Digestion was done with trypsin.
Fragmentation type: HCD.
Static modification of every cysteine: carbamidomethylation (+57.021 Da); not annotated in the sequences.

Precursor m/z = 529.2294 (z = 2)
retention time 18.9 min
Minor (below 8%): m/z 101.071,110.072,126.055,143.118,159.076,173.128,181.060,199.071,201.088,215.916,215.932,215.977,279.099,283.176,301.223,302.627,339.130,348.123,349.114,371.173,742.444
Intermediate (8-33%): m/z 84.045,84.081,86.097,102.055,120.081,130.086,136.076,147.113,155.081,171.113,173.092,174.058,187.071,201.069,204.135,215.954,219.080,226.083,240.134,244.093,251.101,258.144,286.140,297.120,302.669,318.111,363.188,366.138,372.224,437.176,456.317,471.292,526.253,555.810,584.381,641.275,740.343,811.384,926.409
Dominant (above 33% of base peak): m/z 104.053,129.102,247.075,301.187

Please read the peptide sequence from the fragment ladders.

The precursor's neutral mass is 1056.444 Da, given m/z 529.2294 and charge 2+.

y series (read from the C-terminus; start 19.018, water plus a proton):
y1 147.113: +128.095 = K
y3 363.188: +216.075 = possibly D + T, or E + S
y4 526.253: +163.065 = Y
y5 641.275: +115.022 = D
y6 740.343: +99.068 = V
y7 811.384: +71.041 = A
y8 926.409: +115.025 = D
Interval from the last y ion to the full peptide (MH+): 131.04 = M

b series (read from the N-terminus; start 1.007, a proton):
b2 247.075: +246.068 = possibly D + M
b3 318.111: +71.036 = A

From these steps alone: MDAVDY{216.075}K.

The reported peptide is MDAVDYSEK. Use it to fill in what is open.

216.075 Da is SE, whose residues add up to 216.075.
The peptide's calculated mass is 1056.443 Da.

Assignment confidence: almost certain
Fragment assignments: 104.053 [imm(M)] | 129.102 [y1-H2O+] | 247.075 [b2+] | 641.275 [y5+] | 84.081 [imm(K-NH3)] | 147.113 [y1+] | 219.080 [a2+] | 526.253 [y4+] | 363.188 [y3+] | 318.111 [b3+] | 811.384 [y7+] | 102.055 [imm(E)] | 130.086 [y1-NH3+] | 926.409 [y8+] | 84.045 [imm(E-H2O)] | 136.076 [imm(Y)] | 740.343 [y6+] | 258.144 [y2-H2O+] | 286.140 [internal-DAV]
Probable co-eluting peptide: ENASAIVAPGK/2 at m/z 528.79, with 204.135 [y2+] | 244.093 [b2+] | 301.187 [y3+] | 372.224 [y4+] | 471.292 [y5+] | 742.444 [y8+]